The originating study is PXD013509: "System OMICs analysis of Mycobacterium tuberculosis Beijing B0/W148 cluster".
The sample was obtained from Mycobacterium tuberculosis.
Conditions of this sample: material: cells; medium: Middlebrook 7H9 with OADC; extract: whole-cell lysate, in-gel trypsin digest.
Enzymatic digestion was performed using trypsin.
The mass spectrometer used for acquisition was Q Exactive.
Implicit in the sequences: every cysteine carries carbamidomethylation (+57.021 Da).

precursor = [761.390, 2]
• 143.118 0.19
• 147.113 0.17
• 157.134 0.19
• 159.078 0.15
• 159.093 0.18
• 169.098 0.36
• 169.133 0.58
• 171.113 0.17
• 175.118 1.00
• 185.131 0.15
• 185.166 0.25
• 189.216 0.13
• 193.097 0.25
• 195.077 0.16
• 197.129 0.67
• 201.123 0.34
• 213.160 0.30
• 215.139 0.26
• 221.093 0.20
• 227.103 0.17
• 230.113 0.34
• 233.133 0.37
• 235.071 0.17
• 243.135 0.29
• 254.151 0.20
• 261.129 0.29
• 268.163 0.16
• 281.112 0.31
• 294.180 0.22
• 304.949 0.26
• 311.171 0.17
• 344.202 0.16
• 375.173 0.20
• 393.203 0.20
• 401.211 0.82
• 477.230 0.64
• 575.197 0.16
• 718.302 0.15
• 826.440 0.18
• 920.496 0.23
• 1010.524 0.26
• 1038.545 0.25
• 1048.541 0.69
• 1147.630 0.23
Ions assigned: 175.12 y1 +R | 920.50 y8 | 1048.54 y10 +GA | 1147.63 y11 +V | 261.13 b2 +M(+15.99)L | 375.17 b3 +N | 401.21 y7-H2O++ | 197.13 b2-CH4SO | 233.13 a2
Hits: {"M(+15.99)LNVGATAPDFTLR": 0.90}
Elemental formula: C66H108N18O21S; Calculated monoisotopic mass: 1520.7657 Da; Explained intensity: 35%; Bonds covered: 5 of 13; Protein match: Alkyl hydroperoxide reductase E (ahpE, P9WIE3); Protein positions: 1-14; Residues whose order the peaks leave open: M1-L2, G5-A6, T7-L13